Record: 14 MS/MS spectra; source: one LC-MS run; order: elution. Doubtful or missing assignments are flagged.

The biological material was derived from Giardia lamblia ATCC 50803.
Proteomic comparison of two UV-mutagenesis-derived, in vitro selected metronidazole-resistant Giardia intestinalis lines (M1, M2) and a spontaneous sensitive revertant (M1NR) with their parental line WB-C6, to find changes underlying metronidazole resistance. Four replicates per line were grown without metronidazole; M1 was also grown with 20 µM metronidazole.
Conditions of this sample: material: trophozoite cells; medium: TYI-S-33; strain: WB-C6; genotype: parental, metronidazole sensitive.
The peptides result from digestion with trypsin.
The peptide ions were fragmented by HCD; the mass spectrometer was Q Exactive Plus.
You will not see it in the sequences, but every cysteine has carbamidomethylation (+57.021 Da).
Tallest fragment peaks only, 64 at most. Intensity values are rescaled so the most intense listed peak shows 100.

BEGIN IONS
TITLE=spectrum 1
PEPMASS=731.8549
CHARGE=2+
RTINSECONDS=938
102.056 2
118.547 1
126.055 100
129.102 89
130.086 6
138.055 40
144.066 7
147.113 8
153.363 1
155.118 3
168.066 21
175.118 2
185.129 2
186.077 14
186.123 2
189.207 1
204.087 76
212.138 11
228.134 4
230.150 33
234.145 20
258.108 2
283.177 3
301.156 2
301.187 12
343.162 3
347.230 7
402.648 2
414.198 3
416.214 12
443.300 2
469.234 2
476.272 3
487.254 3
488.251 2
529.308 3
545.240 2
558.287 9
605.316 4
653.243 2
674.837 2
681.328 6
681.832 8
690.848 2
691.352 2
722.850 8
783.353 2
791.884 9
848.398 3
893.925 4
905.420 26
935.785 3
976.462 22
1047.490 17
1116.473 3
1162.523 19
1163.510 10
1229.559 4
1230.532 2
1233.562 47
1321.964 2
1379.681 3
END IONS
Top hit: TKADAAGDQEELSK
How sure: 99%
Alternative assignments: none
Ion assignments:
147.113 y1
234.145 y2
347.230 y3
476.272 y4
605.316 y5
848.398 y7
905.420 y8
976.462 y9
1047.490 y10
1162.523 y11
1233.562 y12
681.328 y13(2+)
230.150 b2
301.187 b3
416.214 b4
487.254 b5
558.287 b6
1116.473 b11
1229.559 b12
129.102 y1-H2O
130.086 y1-NH3
212.138 b2-H2O
283.177 b3-H2O
469.234 b5-H2O
722.850 parent-H2O(2+)
258.108 internal-ADA
102.056 immonium E
681.832 y13(2+) iso1

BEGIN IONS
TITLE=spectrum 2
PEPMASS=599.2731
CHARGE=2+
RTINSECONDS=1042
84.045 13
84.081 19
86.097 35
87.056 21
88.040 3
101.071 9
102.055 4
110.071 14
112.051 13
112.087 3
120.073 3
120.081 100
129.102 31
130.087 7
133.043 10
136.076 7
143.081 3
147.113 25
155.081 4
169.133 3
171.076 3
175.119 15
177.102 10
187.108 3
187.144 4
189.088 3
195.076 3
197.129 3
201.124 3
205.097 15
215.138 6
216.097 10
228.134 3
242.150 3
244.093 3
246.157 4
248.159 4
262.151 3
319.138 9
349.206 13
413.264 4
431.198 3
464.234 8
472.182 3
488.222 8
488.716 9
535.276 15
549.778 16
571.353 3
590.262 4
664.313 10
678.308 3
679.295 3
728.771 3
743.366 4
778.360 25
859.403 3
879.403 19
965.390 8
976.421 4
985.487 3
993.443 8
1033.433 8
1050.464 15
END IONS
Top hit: FGNTNEADTTK
How sure: 99%
Alternative assignments: none
Ion assignments:
147.113 y1
248.159 y2
349.206 y3
464.234 y4
535.276 y5
664.313 y6
778.360 y7
879.403 y8
993.443 y9
1050.464 y10
205.097 b2
319.138 b3
129.102 y1-H2O
130.087 y1-NH3
431.198 y8-H2O(2+)
976.421 y9-NH3
488.222 y9-H2O(2+)
488.716 y9-NH3(2+)
1033.433 b10-H2O
177.102 a2
590.262 parent-H2O(2+)
216.097 internal-NT
244.093 internal-NE
84.045 immonium E-H2O
84.081 immonium K-NH3
87.056 immonium N
88.040 immonium D
102.055 immonium E
120.081 immonium F

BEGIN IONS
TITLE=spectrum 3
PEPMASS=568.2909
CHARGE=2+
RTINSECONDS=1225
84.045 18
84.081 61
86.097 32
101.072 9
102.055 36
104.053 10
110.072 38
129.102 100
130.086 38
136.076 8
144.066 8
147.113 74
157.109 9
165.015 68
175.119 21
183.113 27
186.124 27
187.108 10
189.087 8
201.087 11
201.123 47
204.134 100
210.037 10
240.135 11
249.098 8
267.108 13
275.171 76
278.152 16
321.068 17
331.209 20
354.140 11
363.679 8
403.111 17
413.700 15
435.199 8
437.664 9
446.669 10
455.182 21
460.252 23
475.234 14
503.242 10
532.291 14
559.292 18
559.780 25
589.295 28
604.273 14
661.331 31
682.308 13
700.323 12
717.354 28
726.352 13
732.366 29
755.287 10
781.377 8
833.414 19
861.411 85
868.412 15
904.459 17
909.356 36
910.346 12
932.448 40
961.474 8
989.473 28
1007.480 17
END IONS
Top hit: RFVEEAEAGK
How sure: 99%
Alternative assignments: none
Ion assignments:
147.113 y1
204.134 y2
275.171 y3
532.291 b4
661.331 b5
732.366 b6
861.411 b7
932.448 b8
989.473 b9
129.102 y1-H2O
130.086 y1-NH3
186.124 y2-H2O
187.108 y2-NH3
833.414 a7
904.459 a8
961.474 a9
559.292 parent-H2O(2+)
559.780 parent-NH3(2+)
84.045 immonium E-H2O
84.081 immonium K-NH3
102.055 immonium E

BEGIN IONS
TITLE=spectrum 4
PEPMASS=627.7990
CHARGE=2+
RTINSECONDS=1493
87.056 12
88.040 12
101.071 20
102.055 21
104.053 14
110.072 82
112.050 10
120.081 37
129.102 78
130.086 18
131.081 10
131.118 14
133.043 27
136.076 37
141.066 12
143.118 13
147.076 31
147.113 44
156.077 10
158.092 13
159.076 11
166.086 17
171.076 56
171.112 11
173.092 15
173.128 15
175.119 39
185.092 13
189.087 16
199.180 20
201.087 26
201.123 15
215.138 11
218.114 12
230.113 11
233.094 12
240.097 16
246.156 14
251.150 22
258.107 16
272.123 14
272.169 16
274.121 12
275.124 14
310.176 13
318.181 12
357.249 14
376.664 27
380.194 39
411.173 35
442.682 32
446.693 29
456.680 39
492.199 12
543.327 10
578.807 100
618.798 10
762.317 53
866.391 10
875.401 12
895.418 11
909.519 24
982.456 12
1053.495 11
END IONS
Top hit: LEHLPESNCR
How sure: 90%
Alternative assignments: none
Ion assignments:
175.119 y1
762.317 y6
875.401 y7
380.194 b3
158.092 y1-NH3
215.138 a2
618.798 parent-H2O(2+)
87.056 immonium N
102.055 immonium E
110.072 immonium H
133.043 immonium C(cam)

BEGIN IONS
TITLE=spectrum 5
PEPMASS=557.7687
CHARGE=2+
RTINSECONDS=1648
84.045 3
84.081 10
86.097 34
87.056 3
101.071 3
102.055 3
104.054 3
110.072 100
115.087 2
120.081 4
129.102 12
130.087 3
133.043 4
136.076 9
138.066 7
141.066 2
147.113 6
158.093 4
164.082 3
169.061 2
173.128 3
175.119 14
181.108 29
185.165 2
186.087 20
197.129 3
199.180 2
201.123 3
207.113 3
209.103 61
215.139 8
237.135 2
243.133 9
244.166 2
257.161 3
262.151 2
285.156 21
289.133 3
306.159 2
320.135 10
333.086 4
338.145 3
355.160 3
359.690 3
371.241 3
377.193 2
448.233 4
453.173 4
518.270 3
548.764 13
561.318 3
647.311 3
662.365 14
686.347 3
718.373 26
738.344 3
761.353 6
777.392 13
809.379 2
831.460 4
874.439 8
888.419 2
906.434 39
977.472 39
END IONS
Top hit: HAEDTIAAMR
How sure: 99%
Alternative assignments: none
Ion assignments:
175.119 y1
306.159 y2
377.193 y3
448.233 y4
561.318 y5
662.365 y6
777.392 y7
906.434 y8
977.472 y9
209.103 b2
338.145 b3
453.173 b4
738.344 b7
809.379 b8
158.093 y1-NH3
289.133 y2-NH3
888.419 y8-H2O
320.135 b3-H2O
181.108 a2
548.764 parent-H2O(2+)
197.129 internal-TI-H2O
215.139 internal-TI
84.045 immonium E-H2O
86.097 immonium L/I
102.055 immonium E
104.054 immonium M
110.072 immonium H

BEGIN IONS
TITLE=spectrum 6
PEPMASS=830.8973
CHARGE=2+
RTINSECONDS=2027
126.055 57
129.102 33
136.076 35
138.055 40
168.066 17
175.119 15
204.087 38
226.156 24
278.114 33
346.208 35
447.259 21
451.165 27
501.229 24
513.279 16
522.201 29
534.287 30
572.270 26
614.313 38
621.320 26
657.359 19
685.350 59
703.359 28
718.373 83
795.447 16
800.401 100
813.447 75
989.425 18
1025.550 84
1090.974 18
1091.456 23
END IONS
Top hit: [Acetyl]-MYNANPKPSQQGGAR
How sure: 90%
Alternative assignments: none
Ion assignments:
175.119 y1
800.401 y8
1025.550 y10
513.279 y10(2+)
451.165 b3
522.201 b4
136.076 immonium Y

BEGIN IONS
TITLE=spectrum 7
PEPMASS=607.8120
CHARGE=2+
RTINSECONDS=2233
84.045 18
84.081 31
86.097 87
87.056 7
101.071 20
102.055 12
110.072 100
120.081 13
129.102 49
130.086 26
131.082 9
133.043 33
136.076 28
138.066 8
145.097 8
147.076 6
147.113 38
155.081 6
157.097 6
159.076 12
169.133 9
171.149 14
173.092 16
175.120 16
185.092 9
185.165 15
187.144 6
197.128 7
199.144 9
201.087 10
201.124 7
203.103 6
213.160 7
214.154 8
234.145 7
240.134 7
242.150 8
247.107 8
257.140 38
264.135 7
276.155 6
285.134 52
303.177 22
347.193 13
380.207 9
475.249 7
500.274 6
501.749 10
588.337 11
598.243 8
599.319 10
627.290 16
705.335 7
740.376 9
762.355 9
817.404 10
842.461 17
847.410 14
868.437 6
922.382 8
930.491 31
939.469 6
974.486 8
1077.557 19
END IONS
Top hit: HFINDLQAEK
How sure: 99%
Alternative assignments: none
Ion assignments:
147.113 y1
276.155 y2
347.193 y3
475.249 y4
588.337 y5
817.404 y7
930.491 y8
1077.557 y9
285.134 b2
627.290 b5
740.376 b6
868.437 b7
939.469 b8
129.102 y1-H2O
130.086 y1-NH3
380.207 b3-H2O
257.140 a2
173.092 internal-AE-CO
201.087 internal-AE
214.154 internal-LQ-CO
242.150 internal-LQ
84.045 immonium E-H2O
84.081 immonium K-NH3
86.097 immonium L/I
87.056 immonium N
101.071 immonium Q
102.055 immonium E
110.072 immonium H
120.081 immonium F

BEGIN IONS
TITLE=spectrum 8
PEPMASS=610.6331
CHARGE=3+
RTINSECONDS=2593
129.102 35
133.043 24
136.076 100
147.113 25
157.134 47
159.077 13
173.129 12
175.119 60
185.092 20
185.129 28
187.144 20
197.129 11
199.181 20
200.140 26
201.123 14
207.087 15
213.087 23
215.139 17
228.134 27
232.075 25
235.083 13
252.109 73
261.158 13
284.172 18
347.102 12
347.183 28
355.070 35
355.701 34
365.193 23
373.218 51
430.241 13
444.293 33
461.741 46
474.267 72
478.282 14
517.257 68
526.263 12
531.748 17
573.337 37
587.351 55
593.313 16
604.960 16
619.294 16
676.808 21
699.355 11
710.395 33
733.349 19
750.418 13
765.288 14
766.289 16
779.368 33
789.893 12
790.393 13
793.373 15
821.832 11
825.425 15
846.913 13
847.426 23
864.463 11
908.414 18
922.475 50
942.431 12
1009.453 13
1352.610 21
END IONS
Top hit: HNLIDADEPDHEAVVR
How sure: 80%
Alternative assignments: HNLLDADEPDHEAVVR (20%)
The sequence fits with Ile and with Leu.
Ion assignments for the leading candidate:
175.119 y1
444.293 y4
573.337 y5
710.395 y6
355.701 y6(2+)
825.425 y7
922.475 y8
461.741 y8(2+)
526.263 y9(2+)
619.294 y11(2+)
1352.610 y12
676.808 y12(2+)
733.349 y13(2+)
789.893 y14(2+)
846.913 y15(2+)
252.109 b2
365.193 b3
478.282 b4
779.368 b7
908.414 b8
517.257 y9-H2O(2+)
235.083 b2-NH3
347.183 b3-H2O
604.960 parent-NH3(3+)
185.092 internal-PD-CO
200.140 internal-NL-CO
213.087 internal-PD
228.134 internal-NL
790.393 y14(2+) iso1

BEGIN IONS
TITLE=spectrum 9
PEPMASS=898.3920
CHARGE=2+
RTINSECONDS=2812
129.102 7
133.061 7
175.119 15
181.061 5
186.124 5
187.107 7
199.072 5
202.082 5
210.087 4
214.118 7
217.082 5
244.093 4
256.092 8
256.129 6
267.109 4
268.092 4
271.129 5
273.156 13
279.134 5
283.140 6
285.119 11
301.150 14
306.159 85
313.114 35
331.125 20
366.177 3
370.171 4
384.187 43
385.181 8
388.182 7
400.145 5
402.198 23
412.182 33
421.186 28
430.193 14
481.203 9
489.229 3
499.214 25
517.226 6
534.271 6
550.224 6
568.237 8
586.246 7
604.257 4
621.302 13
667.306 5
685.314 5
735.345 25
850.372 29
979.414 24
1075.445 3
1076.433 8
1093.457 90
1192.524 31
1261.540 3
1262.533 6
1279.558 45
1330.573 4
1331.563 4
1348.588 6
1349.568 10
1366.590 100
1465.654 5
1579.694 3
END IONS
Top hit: ESGGVSSVNEDNSIDMR
How sure: 99%
Alternative assignments: none
Ion assignments:
175.119 y1
306.159 y2
421.186 y3
534.271 y4
621.302 y5
735.345 y6
850.372 y7
979.414 y8
1093.457 y9
1192.524 y10
1279.558 y11
1366.590 y12
1465.654 y13
1579.694 y15
217.082 b2
331.125 b4
430.193 b5
517.226 b6
604.257 b7
481.203 y8-H2O(2+)
1075.445 y9-H2O
1076.433 y9-NH3
1261.540 y11-H2O
1348.588 y12-H2O
1349.568 y12-NH3
199.072 b2-H2O
256.092 b3-H2O
313.114 b4-H2O
412.182 b5-H2O
499.214 b6-H2O
586.246 b7-H2O
685.314 b8-H2O
402.198 a5
489.229 a6
186.124 internal-VN-CO
187.107 internal-VS
202.082 internal-NS
214.118 internal-VN
244.093 internal-NE
283.140 internal-SVN-H2O
301.150 internal-SVN
388.182 internal-SSVN

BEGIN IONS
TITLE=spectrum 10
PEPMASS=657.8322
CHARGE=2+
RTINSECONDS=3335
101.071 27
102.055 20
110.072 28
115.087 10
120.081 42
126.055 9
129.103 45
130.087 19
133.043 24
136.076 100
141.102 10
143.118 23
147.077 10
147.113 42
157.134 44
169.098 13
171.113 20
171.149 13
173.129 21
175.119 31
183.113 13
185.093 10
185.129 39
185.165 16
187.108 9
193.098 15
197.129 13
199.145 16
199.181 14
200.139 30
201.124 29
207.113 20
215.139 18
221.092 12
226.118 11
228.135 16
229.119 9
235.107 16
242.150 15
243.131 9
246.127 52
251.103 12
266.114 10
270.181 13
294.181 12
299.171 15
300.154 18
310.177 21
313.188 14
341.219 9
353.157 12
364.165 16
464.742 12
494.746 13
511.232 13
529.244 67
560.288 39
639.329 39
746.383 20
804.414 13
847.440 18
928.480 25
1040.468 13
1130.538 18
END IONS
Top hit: LADSPSYSALYK
How sure: 90%
Alternative assignments: none
Ion assignments:
147.113 y1
310.177 y2
928.480 y8
464.742 y8(2+)
1130.538 y10
185.129 b2
300.154 b3
129.103 y1-H2O
130.087 y1-NH3
157.134 a2
136.076 immonium Y

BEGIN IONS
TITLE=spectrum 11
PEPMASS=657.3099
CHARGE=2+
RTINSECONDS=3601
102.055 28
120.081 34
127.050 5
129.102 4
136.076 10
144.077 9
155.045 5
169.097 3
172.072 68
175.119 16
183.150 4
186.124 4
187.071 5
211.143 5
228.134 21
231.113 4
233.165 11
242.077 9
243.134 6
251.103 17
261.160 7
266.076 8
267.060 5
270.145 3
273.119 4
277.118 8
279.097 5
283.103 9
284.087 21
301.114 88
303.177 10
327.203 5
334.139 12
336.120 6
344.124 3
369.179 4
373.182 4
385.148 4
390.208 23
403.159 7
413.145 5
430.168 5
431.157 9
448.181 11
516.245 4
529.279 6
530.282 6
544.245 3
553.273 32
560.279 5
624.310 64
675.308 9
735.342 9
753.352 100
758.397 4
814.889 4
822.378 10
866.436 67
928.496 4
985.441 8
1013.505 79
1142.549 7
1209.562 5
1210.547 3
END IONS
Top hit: NGEFLEAYSGAR
How sure: 99%
Alternative assignments: none
Ion assignments:
175.119 y1
303.177 y3
390.208 y4
553.273 y5
624.310 y6
753.352 y7
866.436 y8
1013.505 y9
1142.549 y10
172.072 b2
301.114 b3
448.181 b4
373.182 y4-NH3
735.342 y7-H2O
155.045 b2-NH3
283.103 b3-H2O
284.087 b3-NH3
430.168 b4-H2O
431.157 b4-NH3
544.245 b5-NH3
144.077 a2
273.119 a3
187.071 internal-GE
233.165 internal-FL-CO
243.134 internal-LE
251.103 internal-YS
261.160 internal-FL
277.118 internal-EF
334.139 internal-GEF
102.055 immonium E
120.081 immonium F
136.076 immonium Y

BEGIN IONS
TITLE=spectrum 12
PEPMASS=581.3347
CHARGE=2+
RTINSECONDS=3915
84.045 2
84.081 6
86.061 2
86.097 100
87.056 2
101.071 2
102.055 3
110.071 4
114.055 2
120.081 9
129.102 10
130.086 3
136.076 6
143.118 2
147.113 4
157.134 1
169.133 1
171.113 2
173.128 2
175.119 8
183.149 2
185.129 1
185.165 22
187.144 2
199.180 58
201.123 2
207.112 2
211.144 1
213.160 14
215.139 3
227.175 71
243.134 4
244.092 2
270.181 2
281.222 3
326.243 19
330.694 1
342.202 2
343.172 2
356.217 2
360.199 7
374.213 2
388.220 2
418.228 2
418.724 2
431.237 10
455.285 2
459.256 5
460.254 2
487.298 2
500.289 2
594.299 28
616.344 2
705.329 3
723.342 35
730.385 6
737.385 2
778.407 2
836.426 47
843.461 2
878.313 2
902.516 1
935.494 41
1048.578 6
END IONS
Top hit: ILVLEYAGQR
How sure: 99%
Alternative assignments: none
Ion assignments:
175.119 y1
360.199 y3
431.237 y4
594.299 y5
723.342 y6
836.426 y7
935.494 y8
1048.578 y9
227.175 b2
326.243 b3
343.172 y3-NH3
705.329 y6-H2O
199.180 a2
215.139 internal-LE-CO
243.134 internal-LE
342.202 internal-VLE
455.285 internal-LVLE
84.045 immonium E-H2O
86.097 immonium L/I
101.071 immonium Q
102.055 immonium E
136.076 immonium Y
Probably mixed in: VIAEKDEIINELQAR [z=3] - b2 213.160, y3 374.213, y4 487.298, y5 616.344, y6 730.385

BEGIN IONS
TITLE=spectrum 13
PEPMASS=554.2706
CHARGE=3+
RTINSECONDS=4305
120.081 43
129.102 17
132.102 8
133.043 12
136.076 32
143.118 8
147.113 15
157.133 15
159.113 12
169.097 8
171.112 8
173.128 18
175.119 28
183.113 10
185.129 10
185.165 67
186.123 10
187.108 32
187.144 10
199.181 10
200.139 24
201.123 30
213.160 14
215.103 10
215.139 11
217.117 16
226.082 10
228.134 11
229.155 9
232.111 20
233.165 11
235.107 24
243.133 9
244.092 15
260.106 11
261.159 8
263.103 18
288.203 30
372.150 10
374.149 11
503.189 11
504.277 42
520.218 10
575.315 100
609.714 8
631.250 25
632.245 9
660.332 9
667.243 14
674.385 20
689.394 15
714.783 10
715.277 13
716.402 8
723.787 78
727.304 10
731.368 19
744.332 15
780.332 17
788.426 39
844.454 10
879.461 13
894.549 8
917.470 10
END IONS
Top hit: CVNEQLENVASEIR
How sure: 99%
Alternative assignments: none
Ion assignments:
175.119 y1
288.203 y2
504.277 y4
575.315 y5
674.385 y6
788.426 y7
917.470 y8
260.106 b2
374.149 b3
503.189 b4
631.250 b5
744.332 b6
727.304 b6-NH3
133.043 a1
232.111 a2
372.150 internal-NEQ

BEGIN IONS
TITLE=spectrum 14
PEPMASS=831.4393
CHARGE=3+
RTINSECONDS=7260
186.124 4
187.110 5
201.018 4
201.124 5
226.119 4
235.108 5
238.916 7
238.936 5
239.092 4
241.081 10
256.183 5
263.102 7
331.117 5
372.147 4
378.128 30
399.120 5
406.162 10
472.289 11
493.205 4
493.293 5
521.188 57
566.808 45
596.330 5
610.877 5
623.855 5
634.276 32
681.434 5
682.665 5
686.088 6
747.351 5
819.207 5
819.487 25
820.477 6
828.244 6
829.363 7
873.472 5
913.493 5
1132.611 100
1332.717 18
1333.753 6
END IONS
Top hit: [Acetyl]-TDFDILGSLGVSIPSEPIHPISR
How sure: 90%
Alternative assignments: none
Ion assignments:
472.289 y4
819.487 y7
1132.611 y10
566.808 y10(2+)
1332.717 y12
873.472 y17(2+)
406.162 b3
521.188 b4
634.276 b5
747.351 b6
241.081 b2-H2O
187.110 internal-VS
201.124 internal-SL
235.108 internal-DF-CO
263.102 internal-DF
378.128 internal-DFD